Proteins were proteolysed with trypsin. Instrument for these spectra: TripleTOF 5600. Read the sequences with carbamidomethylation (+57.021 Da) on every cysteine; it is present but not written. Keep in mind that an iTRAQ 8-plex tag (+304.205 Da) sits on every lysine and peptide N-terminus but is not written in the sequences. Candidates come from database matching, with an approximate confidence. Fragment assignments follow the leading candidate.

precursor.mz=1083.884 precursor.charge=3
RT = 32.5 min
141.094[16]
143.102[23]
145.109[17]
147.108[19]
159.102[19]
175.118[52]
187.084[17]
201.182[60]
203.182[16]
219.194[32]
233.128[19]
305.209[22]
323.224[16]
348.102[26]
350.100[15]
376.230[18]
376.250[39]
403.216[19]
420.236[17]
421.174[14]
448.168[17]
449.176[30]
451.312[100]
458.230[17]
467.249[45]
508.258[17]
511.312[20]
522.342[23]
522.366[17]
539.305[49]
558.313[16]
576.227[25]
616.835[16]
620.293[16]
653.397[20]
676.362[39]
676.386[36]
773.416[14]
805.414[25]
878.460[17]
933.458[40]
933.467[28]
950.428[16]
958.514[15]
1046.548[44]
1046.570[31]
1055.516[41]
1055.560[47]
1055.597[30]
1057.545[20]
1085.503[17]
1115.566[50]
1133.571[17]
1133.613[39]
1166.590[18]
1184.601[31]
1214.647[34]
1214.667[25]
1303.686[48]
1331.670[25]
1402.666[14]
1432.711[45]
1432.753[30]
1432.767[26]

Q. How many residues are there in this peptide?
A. It contains 24 residues.

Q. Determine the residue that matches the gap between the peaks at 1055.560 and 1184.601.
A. The residue mass of glutamate (E) is 129.043, which matches the gap of 129.041.

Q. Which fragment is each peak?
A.
451.312,y1+
653.397,y3+
958.514,y6+
1055.560,y7+
1184.601,y8+
1331.670,y9+
376.250,b1+
539.305,b2+
676.362,b3+
805.414,b4+
403.216,b4++
933.467,b5+
467.249,b5++
1046.548,b6+
1133.571,b7+
616.835,b8++
1303.686,b9+
1432.753,b10+
773.416,b11++
1166.590,y8-H2O+
458.230,b5-H2O++
1115.566,b7-H2O+
1214.647,b8-H2O+
511.312,a2+

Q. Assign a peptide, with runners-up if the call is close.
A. AYHEQLSVAEITNSAFEPSSMMAK 0.99

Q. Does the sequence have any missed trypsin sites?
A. The peptide contains none.